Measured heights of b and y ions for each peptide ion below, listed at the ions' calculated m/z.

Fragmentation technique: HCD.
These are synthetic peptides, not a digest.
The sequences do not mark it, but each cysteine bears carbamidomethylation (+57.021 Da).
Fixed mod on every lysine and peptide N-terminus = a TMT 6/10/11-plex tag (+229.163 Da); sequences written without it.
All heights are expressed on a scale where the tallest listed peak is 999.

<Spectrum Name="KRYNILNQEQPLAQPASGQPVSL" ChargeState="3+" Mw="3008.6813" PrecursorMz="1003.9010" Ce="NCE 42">
<mz>132.10 219.13 318.20 372.27 415.26 453.80 510.82 567.36 587.43 623.91 680.93 743.53 744.96 809.48 855.46 873.51 906.59 922.03 978.58 1014.09 1020.64 1078.12 1133.72 1246.80 1360.85 1488.91 1617.95 1746.01</mz>
<intensity>100 410 60 40 350 20 160 120 100 170 410 50 400 949 20 999 20 210 230 120 40 100 40 40 60 30 40 10</intensity>
<label>"y1" "y2" "y3" "b2^2" "y4" "b3^2" "b4^2" "b5^2" "b1" "b6^2" "b7^2" "b2" "b8^2" "b9^2" "y9" "b10^2" "b3" "b11^2" "b12^2" "b13^2" "b4" "b14^2" "b5" "b6" "b7" "b8" "b9" "b10"</label>
</Spectrum>

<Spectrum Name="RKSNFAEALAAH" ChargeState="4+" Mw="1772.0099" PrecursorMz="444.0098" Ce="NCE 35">
<mz>156.08 227.11 277.53 298.15 315.54 364.56 388.24 411.24 431.26 454.93 472.81 482.27 492.63 516.31 539.99 546.34 581.86 611.31 646.38 681.90 738.44 773.96 1362.79</mz>
<intensity>999 180 10 100 30 70 60 50 380 549 50 60 170 80 50 70 60 20 639 929 370 120 20</intensity>
<label>"y1" "y2" "b3^3" "y3" "b4^3" "b5^3" "b6^3" "y4" "b7^3" "b8^3" "b4^2" "y5" "b9^3" "b10^3" "b11^3" "b5^2" "b6^2" "y6" "b7^2" "b8^2" "b9^2" "b10^2" "b8"</label>
</Spectrum>

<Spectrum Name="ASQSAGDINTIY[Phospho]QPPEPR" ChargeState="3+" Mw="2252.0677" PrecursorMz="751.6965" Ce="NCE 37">
<mz>175.12 272.17 301.21 388.24 498.27 516.30 595.32 603.33 674.37 723.38 731.39 790.36 846.42 959.50 966.41 1073.54 1079.49 1180.54 1294.58</mz>
<intensity>200 609 70 70 150 140 909 240 150 150 110 60 999 200 460 140 140 70 70</intensity>
<label>"y1" "y2" "b1" "b2" "y4" "b3" "y5" "b4" "b5" "y6" "b6" "y13^2" "b7" "b8" "y7" "b9" "y8" "y9" "y10"</label>
</Spectrum>

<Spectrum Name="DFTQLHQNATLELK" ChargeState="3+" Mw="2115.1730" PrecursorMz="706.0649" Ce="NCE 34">
<mz>345.20 376.28 486.26 489.36 492.27 550.29 573.34 593.31 607.31 618.40 641.87 642.83 693.35 698.41 721.37 731.49 749.90 814.42 832.53 834.46 870.96 886.50 903.57 971.51 1017.61 1099.57 1145.67 1282.73</mz>
<intensity>80 470 470 519 70 799 30 290 729 649 220 589 250 30 669 549 70 160 609 999 40 20 330 270 480 30 230 30</intensity>
<label>"b1" "y1" "b6^2" "y2" "b2" "b7^2" "y8^2" "b3" "b8^2" "y3" "y9^2" "b9^2" "b10^2" "y10^2" "b4" "y4" "b11^2" "b12^2" "y5" "b5" "b13^2" "y13^2" "y6" "b6" "y7" "b7" "y8" "y9"</label>
</Spectrum>

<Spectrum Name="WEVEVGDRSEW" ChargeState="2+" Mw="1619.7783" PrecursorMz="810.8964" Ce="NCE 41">
<mz>205.10 416.25 545.29 577.27 600.81 644.36 692.30 749.32 773.40 848.39 872.47 929.49 977.43 1044.52 1076.50 1205.54</mz>
<intensity>230 370 979 539 70 529 50 130 999 260 200 110 130 230 270 240</intensity>
<label>"y1" "b1" "b2" "y4" "b8^2" "b3" "y5" "y6" "b4" "y7" "b5" "b6" "y8" "b7" "y9" "y10"</label>
</Spectrum>

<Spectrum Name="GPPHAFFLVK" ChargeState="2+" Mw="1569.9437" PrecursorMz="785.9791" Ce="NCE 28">
<mz>287.19 376.28 384.24 418.73 475.34 492.27 545.83 548.81 588.43 618.36 642.89 689.39 735.50 836.46 882.57 953.60 983.53 1090.66 1096.61 1187.71 1195.68 1284.77</mz>
<intensity>250 490 130 40 190 80 70 70 150 220 999 210 170 110 250 200 120 40 180 100 190 120</intensity>
<label>"b1" "y1" "b2" "b6^2" "y2" "b7^2" "y7^2" "b8^2" "y3" "b4" "y9^2" "b5" "y4" "b6" "y5" "y6" "b7" "y7" "b8" "y8" "b9" "y9"</label>
</Spectrum>